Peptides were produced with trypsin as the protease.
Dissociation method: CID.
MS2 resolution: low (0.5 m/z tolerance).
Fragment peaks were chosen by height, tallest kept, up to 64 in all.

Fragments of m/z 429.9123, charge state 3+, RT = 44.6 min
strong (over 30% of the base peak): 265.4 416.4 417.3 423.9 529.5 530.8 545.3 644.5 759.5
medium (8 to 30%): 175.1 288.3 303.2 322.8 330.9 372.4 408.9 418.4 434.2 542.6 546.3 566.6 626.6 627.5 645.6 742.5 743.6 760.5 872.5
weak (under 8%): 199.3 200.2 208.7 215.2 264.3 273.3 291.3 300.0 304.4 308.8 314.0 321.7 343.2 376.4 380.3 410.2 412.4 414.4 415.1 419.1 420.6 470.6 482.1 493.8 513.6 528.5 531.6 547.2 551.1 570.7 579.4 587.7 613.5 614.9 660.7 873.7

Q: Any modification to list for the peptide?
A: Modifications to report: none.

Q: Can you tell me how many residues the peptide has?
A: Residues: 10.

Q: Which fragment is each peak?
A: 175.1: y1 +R, 303.2: y2 +K, 416.4: y3 +I, 529.5: y4 +L, 265.4: y4²⁺, 644.5: y5 +D, 743.6: y6 +V, 372.4: y6²⁺, 566.6: y9²⁺ +MEQ, 288.3: b2 +RM, 545.3: b4 +EQ, 273.3: b4²⁺, 759.5: b6 +VD, 380.3: b6²⁺, 872.5: b7 +L, 322.8: y5²⁺ or b5²⁺, 423.9: precursor-H2O³⁺, 546.3: b4 isotope, 645.6: y5 isotope, 760.5: b6 isotope, 873.7: b7 isotope

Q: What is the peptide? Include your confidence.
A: RMEQVDLIKR
Confidence: 99%

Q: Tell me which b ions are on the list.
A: b2, b4, b6 and b7.

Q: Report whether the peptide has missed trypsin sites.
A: No cut occurred after R1 and K9, so the count is 2.